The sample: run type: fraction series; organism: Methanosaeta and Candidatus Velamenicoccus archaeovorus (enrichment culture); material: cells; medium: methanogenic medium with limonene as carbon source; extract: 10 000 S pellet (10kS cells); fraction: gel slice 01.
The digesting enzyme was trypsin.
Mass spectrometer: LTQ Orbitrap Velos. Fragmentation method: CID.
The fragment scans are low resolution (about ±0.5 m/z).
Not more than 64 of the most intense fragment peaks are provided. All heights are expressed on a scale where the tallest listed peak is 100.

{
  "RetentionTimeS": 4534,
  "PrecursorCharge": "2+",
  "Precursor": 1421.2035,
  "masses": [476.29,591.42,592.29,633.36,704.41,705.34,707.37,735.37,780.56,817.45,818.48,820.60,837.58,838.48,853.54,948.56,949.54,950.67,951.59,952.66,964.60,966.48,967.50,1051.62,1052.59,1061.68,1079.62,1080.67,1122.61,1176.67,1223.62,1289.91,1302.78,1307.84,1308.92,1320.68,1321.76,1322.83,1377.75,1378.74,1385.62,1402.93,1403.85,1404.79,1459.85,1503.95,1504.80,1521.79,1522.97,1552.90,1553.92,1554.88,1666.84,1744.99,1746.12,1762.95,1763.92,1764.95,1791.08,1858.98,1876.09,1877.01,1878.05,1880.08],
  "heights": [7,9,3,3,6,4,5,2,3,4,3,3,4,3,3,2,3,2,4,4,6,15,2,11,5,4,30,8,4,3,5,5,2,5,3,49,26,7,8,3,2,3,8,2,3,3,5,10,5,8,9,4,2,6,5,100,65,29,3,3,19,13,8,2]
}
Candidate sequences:
#1 IQEVYFGELPLMTPTASFIIN[+0.9840]GDER (prob. 98%)
Chemical formula: C129H197N29O41S; Explained intensity: 83%; Order not shown by the fragments: I1-Y5, M12-T13, G22-R25
Peak labels: 476.29 -> y4, 591.42 -> y5, 592.29 -> y5 isotope, 633.36 -> b5, 704.41 -> y6, 780.56 -> b6, 817.45 -> y7, 820.60 -> b7-NH3, 837.58 -> b7, 838.48 -> b7 isotope, 948.56 -> b8-H2O, 949.54 -> b8-NH3, 950.67 -> b8-NH3 isotope, 964.60 -> y8, 966.48 -> b8, 967.50 -> b8 isotope, 1051.62 -> y9, 1052.59 -> y9 isotope, 1061.68 -> b9-H2O, 1079.62 -> b9, 1080.67 -> b9 isotope, 1122.61 -> y10, 1176.67 -> b10, 1223.62 -> y11, 1302.78 -> y12-H2O, 1320.68 -> y12, 1321.76 -> y12 isotope, 1402.93 -> b12-H2O, 1403.85 -> b12-NH3 or y13-H2O, 1503.95 -> b13-H2O, 1504.80 -> b13-NH3, 1521.79 -> b13, 1522.97 -> b13 isotope, 1552.90 -> y14, 1553.92 -> y14 isotope, 1744.99 -> y16-H2O, 1746.12 -> y16-H2O isotope, 1762.95 -> y16, 1763.92 -> y16 isotope, 1791.08 -> b16, 1858.98 -> y17-NH3, 1876.09 -> y17, 1877.01 -> y17 isotope, 1878.05 -> b17